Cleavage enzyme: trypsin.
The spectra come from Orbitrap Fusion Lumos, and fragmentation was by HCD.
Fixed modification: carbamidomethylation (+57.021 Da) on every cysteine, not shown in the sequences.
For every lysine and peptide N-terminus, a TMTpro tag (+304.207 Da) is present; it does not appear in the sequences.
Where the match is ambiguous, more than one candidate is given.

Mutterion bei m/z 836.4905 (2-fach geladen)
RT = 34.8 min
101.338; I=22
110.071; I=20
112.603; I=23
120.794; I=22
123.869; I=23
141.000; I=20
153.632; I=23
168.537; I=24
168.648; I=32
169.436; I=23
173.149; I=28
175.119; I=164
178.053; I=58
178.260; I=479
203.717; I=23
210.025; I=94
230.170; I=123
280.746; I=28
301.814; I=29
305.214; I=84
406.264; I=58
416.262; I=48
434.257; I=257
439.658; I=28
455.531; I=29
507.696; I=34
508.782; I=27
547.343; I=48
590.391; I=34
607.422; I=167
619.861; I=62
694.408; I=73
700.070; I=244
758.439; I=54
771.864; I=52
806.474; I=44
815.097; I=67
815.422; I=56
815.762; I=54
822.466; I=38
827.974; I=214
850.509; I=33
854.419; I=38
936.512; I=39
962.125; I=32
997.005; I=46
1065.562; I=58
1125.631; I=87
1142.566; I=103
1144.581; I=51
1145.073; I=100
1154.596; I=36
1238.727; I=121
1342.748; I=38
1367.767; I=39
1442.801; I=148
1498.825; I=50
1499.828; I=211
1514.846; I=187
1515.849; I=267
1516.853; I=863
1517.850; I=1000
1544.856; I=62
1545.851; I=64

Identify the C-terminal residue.
Arginine [R].

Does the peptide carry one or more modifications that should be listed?
Nope.

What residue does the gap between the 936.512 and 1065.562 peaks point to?
Subtraction gives 129.050, which matches the residue mass of glutamate (E) (129.043).

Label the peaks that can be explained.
{"y1": 175.119, "cleaved tag": 305.214, "a1": 406.264, "b1": 434.257, "b2": 547.343, "y2-NH3": 590.391, "y2": 607.422, "y7^2+": 619.861, "b3": 694.408, "b4": 822.466, "precursor-NH3^2+": 827.974, "y4": 850.509, "b5": 936.512, "b6": 1065.562, "y6": 1125.631, "y7": 1238.727}

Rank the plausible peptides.
EIFQNEKR
Match confidence: 0.99
Alternatives: -

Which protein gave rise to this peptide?
NAD(P) transhydrogenase, mitochondrial (Nnt, Q61941), residues 64 to 71 (not unique: other genes encoding it, 1).

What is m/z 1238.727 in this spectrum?
Identity of m/z 1238.727: y7 - the last 7 residues (IFQNEKR), charge 1+.